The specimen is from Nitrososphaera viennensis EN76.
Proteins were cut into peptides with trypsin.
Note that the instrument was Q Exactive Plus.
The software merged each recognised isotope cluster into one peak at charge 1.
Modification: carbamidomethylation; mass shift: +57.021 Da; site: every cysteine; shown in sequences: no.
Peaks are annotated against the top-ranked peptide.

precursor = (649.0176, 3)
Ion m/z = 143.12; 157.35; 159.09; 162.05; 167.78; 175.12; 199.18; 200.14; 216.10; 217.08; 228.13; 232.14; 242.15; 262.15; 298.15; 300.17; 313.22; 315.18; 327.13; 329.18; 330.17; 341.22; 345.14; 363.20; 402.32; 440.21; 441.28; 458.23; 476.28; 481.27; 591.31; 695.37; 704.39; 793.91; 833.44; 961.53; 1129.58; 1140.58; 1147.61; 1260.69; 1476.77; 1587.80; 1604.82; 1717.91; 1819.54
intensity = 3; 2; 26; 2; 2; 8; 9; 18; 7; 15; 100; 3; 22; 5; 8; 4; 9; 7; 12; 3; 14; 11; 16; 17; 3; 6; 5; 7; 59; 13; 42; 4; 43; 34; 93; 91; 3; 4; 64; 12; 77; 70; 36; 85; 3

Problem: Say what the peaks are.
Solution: 175.12 -> y1 | 262.15 -> y2 | 363.20 -> y3 | 476.28 -> y4 | 591.31 -> y5 | 704.39 -> y6 | 833.44 -> y7 | 961.53 -> y8 | 481.27 -> y8²⁺ | 1147.61 -> y9 | 1260.69 -> y10 | 695.37 -> y11²⁺ | 1476.77 -> y12 | 1604.82 -> y13 | 1717.91 -> y14 | 228.13 -> b3 | 341.22 -> b4 | 1587.80 -> y13-NH3 | 793.91 -> y13-H2O²⁺ | 200.14 -> a3 | 313.22 -> a4 | 216.10 -> int. QS | 217.08 -> int. SE | 242.15 -> int. LQ | 300.17 -> int. LW | 315.18 -> int. WK | 327.13 -> int. QSE-H2O | 329.18 -> int. LQS | 330.17 -> int. SEL | 345.14 -> int. QSE | 458.23 -> int. LQSE | 159.09 -> imm(W)

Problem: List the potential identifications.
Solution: {"GGILQSELWKELDLTSR": "near certain"}

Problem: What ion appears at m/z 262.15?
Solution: The identity of the m/z 262.15 peak is y2: the last 2 residues (SR), charge 1+.